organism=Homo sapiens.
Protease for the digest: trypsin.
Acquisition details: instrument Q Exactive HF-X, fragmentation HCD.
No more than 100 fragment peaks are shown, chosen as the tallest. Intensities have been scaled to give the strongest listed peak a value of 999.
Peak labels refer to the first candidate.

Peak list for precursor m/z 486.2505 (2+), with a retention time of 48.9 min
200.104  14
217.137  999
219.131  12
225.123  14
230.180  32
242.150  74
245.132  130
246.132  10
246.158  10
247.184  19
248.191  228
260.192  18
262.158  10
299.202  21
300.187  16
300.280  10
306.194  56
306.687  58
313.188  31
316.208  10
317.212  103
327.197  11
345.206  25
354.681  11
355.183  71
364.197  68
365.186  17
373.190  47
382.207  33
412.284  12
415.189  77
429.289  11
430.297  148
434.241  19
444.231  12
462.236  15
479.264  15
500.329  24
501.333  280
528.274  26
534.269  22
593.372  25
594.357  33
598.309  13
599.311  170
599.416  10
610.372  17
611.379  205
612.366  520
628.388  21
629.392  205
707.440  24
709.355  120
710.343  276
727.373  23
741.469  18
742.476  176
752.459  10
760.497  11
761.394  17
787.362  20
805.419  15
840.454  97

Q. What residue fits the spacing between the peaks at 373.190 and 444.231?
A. Peak-to-peak difference 71.041; matches alanine (A), residue mass 71.037.

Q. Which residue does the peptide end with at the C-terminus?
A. K, lysine.

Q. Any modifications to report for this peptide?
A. Yes. What should be reported: phosphorylation on S6 and a SILAC label on K8.

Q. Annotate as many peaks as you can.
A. y2 = 248.19, y3 = 415.19, y4 = 528.27, y5 = 599.31, y6 = 727.37, y7 = 840.45, b2 = 245.13, b3 = 373.19, b4 = 444.23, y2-H2O = 230.18, y3-H3PO4 = 317.21, y4-H3PO4 = 430.30, y5-H3PO4 = 501.33, y6-H3PO4 = 629.39, y6-H2O = 709.36, y6-NH3 = 710.34, y7-H3PO4 = 742.48, b3-H2O = 355.18, a2 = 217.14, internal QA = 200.10, internal LQ = 242.15, internal LQA = 313.19

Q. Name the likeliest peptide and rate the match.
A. MLQAIS[Phospho]PK[Label:2H(4)] - probable, 90%; MLQALS[Phospho]PK[Label:2H(4)] - outside chance, 10%
The sequence fits with Ile and with Leu.

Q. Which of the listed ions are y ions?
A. y2, y3, y4, y5, y6 and y7.

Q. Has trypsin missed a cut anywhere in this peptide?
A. No missed cleavages.